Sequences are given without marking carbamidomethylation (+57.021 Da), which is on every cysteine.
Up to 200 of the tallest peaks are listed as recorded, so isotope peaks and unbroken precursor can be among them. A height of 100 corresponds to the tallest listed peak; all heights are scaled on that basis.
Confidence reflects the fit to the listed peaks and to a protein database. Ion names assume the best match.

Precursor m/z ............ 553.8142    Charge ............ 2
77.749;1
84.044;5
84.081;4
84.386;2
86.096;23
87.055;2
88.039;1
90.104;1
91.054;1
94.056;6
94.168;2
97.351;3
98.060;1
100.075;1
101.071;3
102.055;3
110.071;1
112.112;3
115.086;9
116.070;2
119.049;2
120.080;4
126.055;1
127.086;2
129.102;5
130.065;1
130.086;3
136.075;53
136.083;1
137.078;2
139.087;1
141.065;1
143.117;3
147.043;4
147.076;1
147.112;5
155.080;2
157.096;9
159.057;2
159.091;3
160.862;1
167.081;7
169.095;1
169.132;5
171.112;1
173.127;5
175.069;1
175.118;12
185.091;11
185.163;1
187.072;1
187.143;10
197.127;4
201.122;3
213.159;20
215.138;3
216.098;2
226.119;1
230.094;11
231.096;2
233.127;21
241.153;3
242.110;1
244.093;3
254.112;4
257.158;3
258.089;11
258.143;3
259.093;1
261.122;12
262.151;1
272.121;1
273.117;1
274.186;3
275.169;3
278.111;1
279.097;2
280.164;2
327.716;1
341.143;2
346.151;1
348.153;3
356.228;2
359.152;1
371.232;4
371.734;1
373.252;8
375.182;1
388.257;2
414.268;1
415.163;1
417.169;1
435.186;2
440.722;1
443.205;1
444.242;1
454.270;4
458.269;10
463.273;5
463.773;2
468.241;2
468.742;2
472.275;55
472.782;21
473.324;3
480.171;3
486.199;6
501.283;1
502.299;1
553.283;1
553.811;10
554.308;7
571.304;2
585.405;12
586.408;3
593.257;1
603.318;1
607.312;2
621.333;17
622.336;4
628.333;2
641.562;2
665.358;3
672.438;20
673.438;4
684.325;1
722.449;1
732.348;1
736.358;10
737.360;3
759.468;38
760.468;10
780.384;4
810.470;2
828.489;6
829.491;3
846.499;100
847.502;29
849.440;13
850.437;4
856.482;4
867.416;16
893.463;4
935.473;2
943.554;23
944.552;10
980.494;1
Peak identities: y1 175.118, y2 274.186, y3 373.252, y5 585.405, y6 672.438, y7 759.468, y8 846.499, y9 943.554, y9^2 472.275, b2 261.122, b3 348.153, b4 435.186, y2-NH3 257.158, y3-NH3 356.228, y6-H2O^2 327.716, y7-H2O^2 371.232, y8-H2O 828.489, y9-H2O^2 463.273, a2 233.127, p^2 553.811, int. SS-CO 147.076, int. PS-CO 157.096, int. PS-H2O 167.081, int. SL-CO 173.127, int. SS 175.069, int. PS 185.091, int. LV-CO 185.163, int. SL 201.122, int. LV 213.159, int. PSS-H2O 254.112, int. PSS 272.121, int. PSSS 359.152, int. PSSSLV 571.304, Imm-L/I 86.096, Imm-Y 136.075, Imm-Y isotope 137.078, y7-H2O^2 isotope 371.734, y9-H2O^2 isotope 463.773, p^2 isotope 554.308, y5 isotope 586.408, y6 isotope 673.438, y7 isotope 760.468, y8-H2O isotope 829.491, y8 isotope 847.502, y9 isotope 944.552
Interpretation: YPSSSLVVVR
Chance of being right: 99%
Next best: none close
Modified residues: none
Molecular formula: C50H83N13O15
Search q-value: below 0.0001
Measured neutral mass: 1105.614 Da

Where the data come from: Species: Canis lupus lupus. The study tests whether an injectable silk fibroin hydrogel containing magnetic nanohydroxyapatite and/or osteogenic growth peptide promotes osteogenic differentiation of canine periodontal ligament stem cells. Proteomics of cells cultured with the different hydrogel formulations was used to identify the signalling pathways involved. Recorded for this sample: material: periodontal ligament stem cells. Protease: trypsin. The instrument in this experiment was Q Exactive.